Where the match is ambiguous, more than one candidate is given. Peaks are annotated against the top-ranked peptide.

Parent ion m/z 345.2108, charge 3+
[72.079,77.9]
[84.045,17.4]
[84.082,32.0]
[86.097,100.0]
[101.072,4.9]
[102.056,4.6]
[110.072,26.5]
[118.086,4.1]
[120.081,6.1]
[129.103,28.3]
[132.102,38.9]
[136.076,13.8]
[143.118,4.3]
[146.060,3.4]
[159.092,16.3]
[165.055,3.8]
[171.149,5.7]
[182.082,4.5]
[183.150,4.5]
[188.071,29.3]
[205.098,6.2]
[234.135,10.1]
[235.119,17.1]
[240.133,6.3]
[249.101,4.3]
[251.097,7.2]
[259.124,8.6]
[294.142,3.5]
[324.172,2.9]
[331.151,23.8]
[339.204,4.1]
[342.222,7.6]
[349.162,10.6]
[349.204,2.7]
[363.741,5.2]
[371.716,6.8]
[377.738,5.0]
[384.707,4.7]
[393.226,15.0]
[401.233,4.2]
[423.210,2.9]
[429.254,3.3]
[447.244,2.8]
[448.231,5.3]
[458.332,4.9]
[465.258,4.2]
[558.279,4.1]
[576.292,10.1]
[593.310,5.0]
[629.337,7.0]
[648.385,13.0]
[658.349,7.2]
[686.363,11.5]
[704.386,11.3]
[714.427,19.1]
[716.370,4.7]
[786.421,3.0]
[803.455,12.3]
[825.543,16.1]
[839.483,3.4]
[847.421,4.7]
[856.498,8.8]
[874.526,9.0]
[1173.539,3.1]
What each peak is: 132.10 y1, 458.33 y4, 235.12 b2, 349.16 b3, 448.23 b4, 576.29 b5, 704.39 b6, 803.46 b7, 331.15 b3-H2O, 558.28 b5-H2O, 786.42 b7-NH3, 393.23 b7-H2O 2+, 339.20 precursor-H2O 3+, 72.08 immonium V, 84.05 immonium Q-NH3, 84.08 immonium K-NH3, 86.10 immonium L/I, 101.07 immonium Q, 110.07 immonium H
Peptide call: HPNVQKVVL - firm
Modified residues: none; Elemental formula: C47H80N14O12; Backbone bonds with an ion: 7 of 8; Taxon: Homo sapiens; Stretches of unproven order: H1-P2

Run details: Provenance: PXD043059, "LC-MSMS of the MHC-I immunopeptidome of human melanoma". Derived from Homo sapiens. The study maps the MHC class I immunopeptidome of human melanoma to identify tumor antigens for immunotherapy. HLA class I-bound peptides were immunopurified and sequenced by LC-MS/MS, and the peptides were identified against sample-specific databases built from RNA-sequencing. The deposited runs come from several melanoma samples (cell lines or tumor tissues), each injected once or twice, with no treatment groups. Sample details: extract: MHC class I immunoprecipitated peptides. No protease step here; the peptides were measured undigested. Recorded on orbitrap.